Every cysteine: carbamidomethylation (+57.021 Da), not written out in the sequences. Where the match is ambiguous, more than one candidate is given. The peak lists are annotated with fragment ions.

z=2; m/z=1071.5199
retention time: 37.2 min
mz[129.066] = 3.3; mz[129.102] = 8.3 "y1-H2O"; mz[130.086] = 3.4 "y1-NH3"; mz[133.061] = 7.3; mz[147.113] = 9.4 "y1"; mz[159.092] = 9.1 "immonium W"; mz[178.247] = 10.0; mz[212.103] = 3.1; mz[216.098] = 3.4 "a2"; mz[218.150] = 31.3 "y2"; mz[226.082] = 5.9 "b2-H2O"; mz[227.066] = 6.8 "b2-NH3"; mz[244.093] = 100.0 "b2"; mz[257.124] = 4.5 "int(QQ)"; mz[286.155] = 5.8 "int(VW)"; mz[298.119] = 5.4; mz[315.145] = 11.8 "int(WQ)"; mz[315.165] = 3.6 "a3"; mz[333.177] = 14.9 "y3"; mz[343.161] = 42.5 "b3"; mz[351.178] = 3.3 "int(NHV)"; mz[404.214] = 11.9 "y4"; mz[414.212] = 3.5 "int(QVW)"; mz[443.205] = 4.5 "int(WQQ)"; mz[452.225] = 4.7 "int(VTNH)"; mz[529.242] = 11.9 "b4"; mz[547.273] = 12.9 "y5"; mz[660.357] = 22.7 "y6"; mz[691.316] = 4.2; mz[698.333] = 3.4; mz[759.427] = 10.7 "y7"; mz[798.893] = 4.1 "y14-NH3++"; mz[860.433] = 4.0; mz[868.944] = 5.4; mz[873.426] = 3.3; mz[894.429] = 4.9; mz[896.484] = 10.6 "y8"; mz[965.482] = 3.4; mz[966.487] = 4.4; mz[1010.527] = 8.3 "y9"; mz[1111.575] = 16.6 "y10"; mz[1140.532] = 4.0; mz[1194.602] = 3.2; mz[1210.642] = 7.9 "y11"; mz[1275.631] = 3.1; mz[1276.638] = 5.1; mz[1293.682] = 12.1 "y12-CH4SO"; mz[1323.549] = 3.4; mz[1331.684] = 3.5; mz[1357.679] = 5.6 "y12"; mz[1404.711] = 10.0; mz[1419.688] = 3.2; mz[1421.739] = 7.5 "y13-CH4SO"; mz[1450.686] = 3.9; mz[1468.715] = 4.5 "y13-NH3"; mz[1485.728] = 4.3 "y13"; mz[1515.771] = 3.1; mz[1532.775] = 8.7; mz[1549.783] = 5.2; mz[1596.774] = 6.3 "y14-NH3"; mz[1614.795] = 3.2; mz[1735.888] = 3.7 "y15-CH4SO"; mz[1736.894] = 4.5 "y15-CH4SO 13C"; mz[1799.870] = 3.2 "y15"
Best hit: DQVWQQM(+15.99)VTNHVLE(+14.02)ADAK
P(correct): 0.90
PTMs: oxidation on M7 and methylation on E14 | Monoisotopic mass: 2141.0212 Da | Mass error: +1.9 ppm | Matched intensity: 79% | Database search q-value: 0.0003

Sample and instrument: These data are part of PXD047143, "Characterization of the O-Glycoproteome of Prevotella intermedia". This sample is of Prevotella intermedia ATCC 25611 = DSM 20706 origin. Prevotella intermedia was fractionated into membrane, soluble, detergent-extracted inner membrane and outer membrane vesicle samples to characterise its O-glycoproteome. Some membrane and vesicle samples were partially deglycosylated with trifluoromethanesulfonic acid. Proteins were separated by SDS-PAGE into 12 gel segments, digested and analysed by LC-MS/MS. Sample conditions: strain: ATCC 25611. Proteolytic enzyme: trypsin. The instrument used was Orbitrap Fusion Lumos.